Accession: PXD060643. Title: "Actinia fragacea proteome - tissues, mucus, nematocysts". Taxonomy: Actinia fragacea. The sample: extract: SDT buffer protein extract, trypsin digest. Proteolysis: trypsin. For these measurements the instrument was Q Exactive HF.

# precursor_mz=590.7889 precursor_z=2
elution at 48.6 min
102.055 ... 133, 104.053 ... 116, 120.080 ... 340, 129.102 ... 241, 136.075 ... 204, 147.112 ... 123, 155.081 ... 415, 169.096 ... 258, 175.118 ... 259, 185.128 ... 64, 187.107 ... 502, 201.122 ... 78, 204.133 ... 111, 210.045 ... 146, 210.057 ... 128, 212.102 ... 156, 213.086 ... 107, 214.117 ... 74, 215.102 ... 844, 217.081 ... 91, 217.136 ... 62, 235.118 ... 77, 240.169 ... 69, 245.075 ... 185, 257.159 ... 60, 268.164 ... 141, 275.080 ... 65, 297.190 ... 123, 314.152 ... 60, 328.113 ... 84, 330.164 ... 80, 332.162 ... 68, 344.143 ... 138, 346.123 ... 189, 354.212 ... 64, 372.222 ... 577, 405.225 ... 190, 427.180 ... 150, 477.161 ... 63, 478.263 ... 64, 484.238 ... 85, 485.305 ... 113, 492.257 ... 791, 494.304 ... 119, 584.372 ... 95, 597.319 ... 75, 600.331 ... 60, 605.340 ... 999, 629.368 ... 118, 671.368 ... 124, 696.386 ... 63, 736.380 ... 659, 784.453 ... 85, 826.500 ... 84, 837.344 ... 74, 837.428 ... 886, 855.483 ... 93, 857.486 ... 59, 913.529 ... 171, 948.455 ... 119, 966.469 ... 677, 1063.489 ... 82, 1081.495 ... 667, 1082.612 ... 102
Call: VDETMLSMVR - confident, 99%
Calculated mass: 1179.5628 Da
Mass error: +0.4 ppm
Bonds covered: 8 of 9
Source protein: Lethal(2) giant larvae protein homolog 1-like isoform X1 (LOC116296285, A0A6P8I5D4)
Protein positions: 693-702
Labelled peaks: 175.118 y(1), 405.225 y(3), 492.257 y(4), 605.340 y(5), 736.380 y(6), 837.428 y(7), 966.469 y(8), 1081.495 y(9), 215.102 b(2), 344.143 b(3), 257.159 y(2)-NH3, 948.455 y(8)-H2O, 1063.489 y(9)-H2O, 427.180 b(4)-H2O, 187.107 a(2), 201.122 internal-LS, 217.081 internal-DE-CO, 245.075 internal-DE, 314.152 internal-MLS-H2O, 328.113 internal-DET-H2O, 332.162 internal-MLS, 346.123 internal-DET, 477.161 internal-DETM, 102.055 imm(E), 104.053 imm(M)